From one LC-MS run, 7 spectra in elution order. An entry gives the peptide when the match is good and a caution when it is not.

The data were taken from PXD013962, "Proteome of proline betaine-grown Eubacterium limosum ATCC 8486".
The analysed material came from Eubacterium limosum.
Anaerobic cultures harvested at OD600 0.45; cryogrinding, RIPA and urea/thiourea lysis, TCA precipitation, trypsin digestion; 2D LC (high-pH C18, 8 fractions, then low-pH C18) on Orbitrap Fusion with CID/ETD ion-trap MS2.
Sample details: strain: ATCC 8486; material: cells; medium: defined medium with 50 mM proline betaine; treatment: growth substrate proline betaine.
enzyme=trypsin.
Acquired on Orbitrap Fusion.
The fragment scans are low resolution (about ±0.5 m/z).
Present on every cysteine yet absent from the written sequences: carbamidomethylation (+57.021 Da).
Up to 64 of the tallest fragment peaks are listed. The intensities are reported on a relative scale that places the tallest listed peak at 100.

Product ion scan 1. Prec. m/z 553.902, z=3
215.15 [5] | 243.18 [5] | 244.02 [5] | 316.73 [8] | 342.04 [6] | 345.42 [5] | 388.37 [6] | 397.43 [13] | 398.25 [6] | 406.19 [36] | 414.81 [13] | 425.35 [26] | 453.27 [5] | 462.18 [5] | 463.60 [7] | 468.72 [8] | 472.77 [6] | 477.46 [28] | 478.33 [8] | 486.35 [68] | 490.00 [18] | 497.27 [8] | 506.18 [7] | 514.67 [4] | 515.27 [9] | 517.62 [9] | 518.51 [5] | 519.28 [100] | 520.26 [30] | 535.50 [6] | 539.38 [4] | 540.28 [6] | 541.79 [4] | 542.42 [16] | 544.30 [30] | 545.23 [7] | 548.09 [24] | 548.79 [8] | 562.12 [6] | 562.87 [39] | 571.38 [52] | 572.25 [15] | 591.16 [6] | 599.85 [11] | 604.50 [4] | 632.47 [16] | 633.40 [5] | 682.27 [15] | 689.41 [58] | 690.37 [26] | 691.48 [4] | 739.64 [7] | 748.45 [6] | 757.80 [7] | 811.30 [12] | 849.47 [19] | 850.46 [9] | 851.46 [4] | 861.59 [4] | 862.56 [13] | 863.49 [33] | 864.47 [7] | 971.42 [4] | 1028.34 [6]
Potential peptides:
  AHDENN(+0.98)ECGIGDTVK - 50%
  AHDEN(+0.98)NECGIGDTVK - 45%
Same sequence; the site is what is uncertain.
Fragment matches for the first candidate: 316.73 -> y6 2+, 345.42 -> y7 2+, 406.19 -> b7 2+, 425.35 -> y8 2+, 453.27 -> b4, 486.35 -> b8 2+, 490.00 -> y9 2+, 514.67 -> b9 2+, 519.28 -> y5, 520.26 -> y5 isotope, 548.09 -> precursor-H2O 3+, 571.38 -> b10 2+, 599.85 -> b11 2+, 604.50 -> y11 2+, 632.47 -> y6, 633.40 -> y6 isotope, 682.27 -> b6, 689.41 -> y7, 690.37 -> y7 isotope, 811.30 -> b7, 849.47 -> y8, 850.46 -> y8 isotope, 971.42 -> b8, 1028.34 -> b9

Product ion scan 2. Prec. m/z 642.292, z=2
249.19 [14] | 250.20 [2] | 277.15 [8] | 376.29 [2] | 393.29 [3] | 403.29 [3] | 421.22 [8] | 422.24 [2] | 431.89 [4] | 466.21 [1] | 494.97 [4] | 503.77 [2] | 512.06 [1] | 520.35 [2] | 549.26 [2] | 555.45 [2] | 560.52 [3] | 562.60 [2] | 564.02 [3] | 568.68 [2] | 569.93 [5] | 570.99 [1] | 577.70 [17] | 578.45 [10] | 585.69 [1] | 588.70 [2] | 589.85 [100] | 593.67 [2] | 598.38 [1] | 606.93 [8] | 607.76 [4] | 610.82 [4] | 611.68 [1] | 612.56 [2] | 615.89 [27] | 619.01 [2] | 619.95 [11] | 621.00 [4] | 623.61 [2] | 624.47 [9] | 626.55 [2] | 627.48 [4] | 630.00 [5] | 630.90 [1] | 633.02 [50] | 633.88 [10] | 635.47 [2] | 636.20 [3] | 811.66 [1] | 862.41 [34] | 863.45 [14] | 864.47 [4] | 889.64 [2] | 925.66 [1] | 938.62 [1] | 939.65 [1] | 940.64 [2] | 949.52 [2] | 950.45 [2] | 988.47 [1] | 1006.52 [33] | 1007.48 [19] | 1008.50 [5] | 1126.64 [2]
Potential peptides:
  YIGSPESQMDR picked at isotope +1 - 99%
Fragment matches: 249.19 -> a2, 277.15 -> b2, 393.29 -> a4, 431.89 -> y7 2+, 503.77 -> y9 2+, 560.52 -> y10 2+, 633.02 -> precursor-H2O 2+, 636.20 -> y5, 862.41 -> y7, 863.45 -> y7 isotope, 1006.52 -> y9, 1007.48 -> y9 isotope

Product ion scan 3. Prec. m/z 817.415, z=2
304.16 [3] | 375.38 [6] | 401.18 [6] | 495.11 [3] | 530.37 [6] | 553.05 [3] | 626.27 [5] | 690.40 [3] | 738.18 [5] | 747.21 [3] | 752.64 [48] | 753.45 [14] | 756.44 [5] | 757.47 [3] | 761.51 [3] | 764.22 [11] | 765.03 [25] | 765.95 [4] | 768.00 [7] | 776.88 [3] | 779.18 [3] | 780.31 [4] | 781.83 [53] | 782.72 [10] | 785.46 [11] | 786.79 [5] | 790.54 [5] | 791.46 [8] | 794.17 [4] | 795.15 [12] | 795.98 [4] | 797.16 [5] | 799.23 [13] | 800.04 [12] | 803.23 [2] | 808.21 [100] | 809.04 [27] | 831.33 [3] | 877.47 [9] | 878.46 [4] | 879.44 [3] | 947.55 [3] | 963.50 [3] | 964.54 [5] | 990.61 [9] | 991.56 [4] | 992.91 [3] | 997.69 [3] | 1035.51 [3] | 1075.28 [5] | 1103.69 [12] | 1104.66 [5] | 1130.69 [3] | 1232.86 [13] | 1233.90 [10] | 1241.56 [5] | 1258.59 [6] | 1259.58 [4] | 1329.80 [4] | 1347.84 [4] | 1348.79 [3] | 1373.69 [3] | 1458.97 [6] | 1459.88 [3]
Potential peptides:
  ERDEILGTTNESLR picked at isotope +1 - 99%
Fragment matches: 375.38 -> y3, 401.18 -> b3, 530.37 -> b4, 626.27 -> b5-NH3, 752.64 -> y13 2+, 756.44 -> b6, 757.47 -> b6 isotope, 785.46 -> a7, 808.21 -> precursor-H2O 2+, 877.47 -> y8, 878.46 -> y8 isotope, 990.61 -> y9, 991.56 -> y9 isotope, 997.69 -> b9-H2O, 1103.69 -> y10, 1104.66 -> y10 isotope, 1232.86 -> y11, 1233.90 -> y11 isotope, 1241.56 -> b11-NH3, 1258.59 -> b11, 1259.58 -> b11 isotope, 1329.80 -> y12-H2O, 1347.84 -> y12, 1348.79 -> y12 isotope, 1458.97 -> b13, 1459.88 -> b13 isotope

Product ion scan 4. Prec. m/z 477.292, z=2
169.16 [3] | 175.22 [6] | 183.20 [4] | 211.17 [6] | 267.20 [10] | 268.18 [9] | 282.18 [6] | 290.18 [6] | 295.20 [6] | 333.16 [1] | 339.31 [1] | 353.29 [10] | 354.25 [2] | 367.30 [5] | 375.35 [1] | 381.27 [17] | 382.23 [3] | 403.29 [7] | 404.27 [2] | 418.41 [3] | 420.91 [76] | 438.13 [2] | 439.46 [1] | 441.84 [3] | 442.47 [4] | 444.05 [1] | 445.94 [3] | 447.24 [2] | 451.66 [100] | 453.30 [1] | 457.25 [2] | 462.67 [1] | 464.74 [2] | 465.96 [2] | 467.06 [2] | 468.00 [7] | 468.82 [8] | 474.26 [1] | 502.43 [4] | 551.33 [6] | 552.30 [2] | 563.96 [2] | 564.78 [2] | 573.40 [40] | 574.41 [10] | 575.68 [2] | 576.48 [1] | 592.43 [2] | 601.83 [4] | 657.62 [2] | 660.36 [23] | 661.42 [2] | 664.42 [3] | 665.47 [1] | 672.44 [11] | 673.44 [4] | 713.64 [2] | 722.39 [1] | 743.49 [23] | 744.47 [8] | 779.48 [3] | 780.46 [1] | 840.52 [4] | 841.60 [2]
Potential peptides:
  LPAVVAIN(+0.98)R - 99%
Fragment matches: 175.22 -> y1, 183.20 -> a2, 211.17 -> b2, 282.18 -> b3, 290.18 -> y2, 353.29 -> a4, 381.27 -> b4, 382.23 -> b4 isotope, 403.29 -> y3, 404.27 -> y3 isotope, 420.91 -> y8 2+, 551.33 -> b6, 552.30 -> b6 isotope, 573.40 -> y5, 574.41 -> y5 isotope, 664.42 -> b7, 665.47 -> b7 isotope, 672.44 -> y6, 673.44 -> y6 isotope, 743.49 -> y7, 744.47 -> y7 isotope, 779.48 -> b8, 780.46 -> b8 isotope, 840.52 -> y8, 841.60 -> y8 isotope

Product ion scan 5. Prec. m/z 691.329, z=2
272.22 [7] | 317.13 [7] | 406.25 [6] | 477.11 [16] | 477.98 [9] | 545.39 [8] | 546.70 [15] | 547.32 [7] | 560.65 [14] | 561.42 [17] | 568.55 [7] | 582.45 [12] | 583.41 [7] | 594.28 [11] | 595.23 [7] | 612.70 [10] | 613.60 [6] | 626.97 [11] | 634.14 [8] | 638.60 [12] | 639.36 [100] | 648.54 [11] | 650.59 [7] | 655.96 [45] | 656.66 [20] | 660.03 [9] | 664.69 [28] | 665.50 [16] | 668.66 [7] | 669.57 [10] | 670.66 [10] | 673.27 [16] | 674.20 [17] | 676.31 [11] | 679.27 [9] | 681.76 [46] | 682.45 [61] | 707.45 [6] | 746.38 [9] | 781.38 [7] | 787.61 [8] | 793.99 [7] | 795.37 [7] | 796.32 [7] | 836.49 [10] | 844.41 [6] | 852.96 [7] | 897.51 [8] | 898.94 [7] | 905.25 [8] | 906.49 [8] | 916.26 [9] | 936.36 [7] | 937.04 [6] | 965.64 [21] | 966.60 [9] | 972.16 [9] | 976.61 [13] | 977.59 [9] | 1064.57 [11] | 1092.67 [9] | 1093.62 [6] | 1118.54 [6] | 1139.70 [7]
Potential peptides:
  VGCVEEIEFNGK picked at isotope +1 - 99%
Fragment matches: 317.13 -> b3, 545.39 -> b5, 594.28 -> y5, 612.70 -> y10 2+, 674.20 -> b6, 681.76 -> precursor-H2O 2+, 707.45 -> y6, 836.49 -> y7, 916.26 -> b8, 965.64 -> y8, 966.60 -> y8 isotope, 1064.57 -> y9

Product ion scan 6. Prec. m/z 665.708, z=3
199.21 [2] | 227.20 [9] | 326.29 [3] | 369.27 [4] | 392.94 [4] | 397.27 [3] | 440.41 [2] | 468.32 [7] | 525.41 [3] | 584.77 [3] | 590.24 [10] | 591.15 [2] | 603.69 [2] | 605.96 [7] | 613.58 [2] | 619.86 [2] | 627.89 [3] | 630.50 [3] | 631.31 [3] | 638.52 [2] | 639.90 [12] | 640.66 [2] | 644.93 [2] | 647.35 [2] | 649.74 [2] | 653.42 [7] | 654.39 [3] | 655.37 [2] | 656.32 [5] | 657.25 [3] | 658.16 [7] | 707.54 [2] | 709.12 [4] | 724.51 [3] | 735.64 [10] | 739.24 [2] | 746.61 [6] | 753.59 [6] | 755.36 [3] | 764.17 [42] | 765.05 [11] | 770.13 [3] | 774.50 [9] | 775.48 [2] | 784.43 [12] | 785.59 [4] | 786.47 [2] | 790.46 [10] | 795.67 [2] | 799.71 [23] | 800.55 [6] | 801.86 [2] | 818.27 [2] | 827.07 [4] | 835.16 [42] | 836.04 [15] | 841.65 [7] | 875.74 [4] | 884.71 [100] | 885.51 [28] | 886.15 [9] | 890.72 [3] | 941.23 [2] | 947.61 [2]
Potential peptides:
  ILVAAGGTGGHIYPGLAIADK picked at isotope +1 - 99%
Fragment matches: 227.20 -> b2, 326.29 -> b3, 397.27 -> b4, 468.32 -> b5, 525.41 -> b6, 590.24 -> y19 3+ or y11-H2O 2+, 605.96 -> b13 2+, 630.50 -> y6, 656.32 -> y13 2+, 735.64 -> y15 2+, 764.17 -> y16 2+, 784.43 -> y8, 785.59 -> y8 isotope, 790.46 -> y17-H2O 2+, 799.71 -> y17 2+, 835.16 -> y18 2+, 884.71 -> y19 2+

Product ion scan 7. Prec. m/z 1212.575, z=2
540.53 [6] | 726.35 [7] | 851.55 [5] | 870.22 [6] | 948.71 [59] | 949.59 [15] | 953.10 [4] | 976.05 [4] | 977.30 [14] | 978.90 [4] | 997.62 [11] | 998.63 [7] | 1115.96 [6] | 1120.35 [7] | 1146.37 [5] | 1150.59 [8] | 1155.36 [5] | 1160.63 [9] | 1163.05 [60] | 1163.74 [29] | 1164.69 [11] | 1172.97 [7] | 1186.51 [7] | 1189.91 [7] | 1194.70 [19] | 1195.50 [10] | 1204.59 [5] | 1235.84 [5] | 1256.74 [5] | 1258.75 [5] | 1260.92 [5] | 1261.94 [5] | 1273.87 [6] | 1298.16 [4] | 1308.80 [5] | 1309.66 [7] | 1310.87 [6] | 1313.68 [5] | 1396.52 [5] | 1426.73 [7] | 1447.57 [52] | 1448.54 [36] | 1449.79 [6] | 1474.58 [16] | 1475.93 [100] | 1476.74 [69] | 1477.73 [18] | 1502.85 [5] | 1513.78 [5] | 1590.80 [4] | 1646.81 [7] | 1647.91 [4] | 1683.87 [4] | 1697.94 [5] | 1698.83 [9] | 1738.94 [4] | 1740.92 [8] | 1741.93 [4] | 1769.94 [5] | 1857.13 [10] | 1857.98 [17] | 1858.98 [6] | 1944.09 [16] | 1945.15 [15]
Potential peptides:
  NHEVSPIGSNDLYSALADTYEK picked at isotope +1 - 90%
Fragment matches: 540.53 -> y4, 726.35 -> y6, 997.62 -> y9, 998.63 -> y9 isotope, 1150.59 -> b11, 1155.36 -> y21 2+, 1160.63 -> y10, 1256.74 -> y11-NH3, 1273.87 -> y11, 1426.73 -> b13, 1502.85 -> y13, 1513.78 -> b14, 1646.81 -> y15, 1647.91 -> y15 isotope, 1697.94 -> b16, 1740.92 -> a17, 1857.13 -> y17, 1944.09 -> y18, 1945.15 -> y18 isotope